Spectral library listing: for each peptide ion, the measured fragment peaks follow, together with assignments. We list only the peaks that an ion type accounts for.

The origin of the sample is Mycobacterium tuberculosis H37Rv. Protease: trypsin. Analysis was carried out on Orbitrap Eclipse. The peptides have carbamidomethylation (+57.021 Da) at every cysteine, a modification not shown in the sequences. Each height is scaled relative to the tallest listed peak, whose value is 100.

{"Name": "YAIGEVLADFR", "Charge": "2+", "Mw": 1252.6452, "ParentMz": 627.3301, "ions": [[120.081, 63, "immonium F"], [136.076, 33, "immonium Y"], [175.119, 36, "y1"], [207.113, 40, "a2"], [235.108, 40, "b2"], [242.150, 37, "int. AIG"], [322.188, 62, "y2"], [508.253, 17, "y4"], [621.335, 31, "y5"], [720.398, 52, "y6"], [849.448, 16, "y7"], [906.468, 100, "y8"], [1019.553, 46, "y9"], [1090.599, 10, "y10"]]}
Probability: 99%